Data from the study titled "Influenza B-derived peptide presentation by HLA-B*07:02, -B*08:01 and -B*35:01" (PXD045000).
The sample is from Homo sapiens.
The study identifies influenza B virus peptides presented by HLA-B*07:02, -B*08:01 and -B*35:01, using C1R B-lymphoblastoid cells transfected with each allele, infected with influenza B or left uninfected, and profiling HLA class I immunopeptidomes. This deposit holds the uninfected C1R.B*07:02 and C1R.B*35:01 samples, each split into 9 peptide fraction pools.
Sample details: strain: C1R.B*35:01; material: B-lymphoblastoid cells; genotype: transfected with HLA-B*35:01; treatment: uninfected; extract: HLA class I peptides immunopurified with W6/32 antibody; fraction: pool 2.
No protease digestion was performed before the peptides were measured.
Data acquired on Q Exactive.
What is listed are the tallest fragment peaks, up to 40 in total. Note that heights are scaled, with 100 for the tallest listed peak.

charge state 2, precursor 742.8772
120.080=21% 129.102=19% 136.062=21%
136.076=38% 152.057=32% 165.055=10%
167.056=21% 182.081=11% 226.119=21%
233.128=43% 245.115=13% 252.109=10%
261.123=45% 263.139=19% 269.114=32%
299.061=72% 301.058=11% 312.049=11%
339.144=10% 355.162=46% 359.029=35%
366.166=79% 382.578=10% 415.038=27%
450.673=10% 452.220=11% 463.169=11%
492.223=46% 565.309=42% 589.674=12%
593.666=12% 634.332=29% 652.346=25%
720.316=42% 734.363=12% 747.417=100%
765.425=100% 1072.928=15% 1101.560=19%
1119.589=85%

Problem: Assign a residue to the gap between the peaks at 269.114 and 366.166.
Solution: Observed difference: 97.052. Matching residue: proline (P). Residue mass: 97.053.

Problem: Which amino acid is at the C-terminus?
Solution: Serine (S).

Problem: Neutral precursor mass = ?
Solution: 1483.740 Da; that is (m/z − 1.00728) times 2.

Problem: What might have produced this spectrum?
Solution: HNSLLSLPQEPYS (confidence 99%)

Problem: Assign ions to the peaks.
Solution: {"y2": 269.11, "y3": 366.17, "y6": 720.32, "b2": 252.11, "b3": 339.14, "b4": 452.22, "b5": 565.31, "b6": 652.35, "b7": 765.43, "b10": 1119.59, "b6-H2O": 634.33, "b7-H2O": 747.42, "b10-H2O": 1101.56, "parent-NH3^2": 734.36, "int(PQ)": 226.12, "int(PY-CO)": 233.13, "int(PY)": 261.12, "int(PQE)": 355.16, "Y immonium": 136.08}

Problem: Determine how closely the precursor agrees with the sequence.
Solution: Expected m/z 742.8726; deviation +6.2 ppm.

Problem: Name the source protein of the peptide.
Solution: Lysosomal alpha-glucosidase (GAA, P10253), residues 674 to 686.

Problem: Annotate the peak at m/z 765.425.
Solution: mz=765.425; ion=b7; description=the first 7 residues (HNSLLSL), charge 1+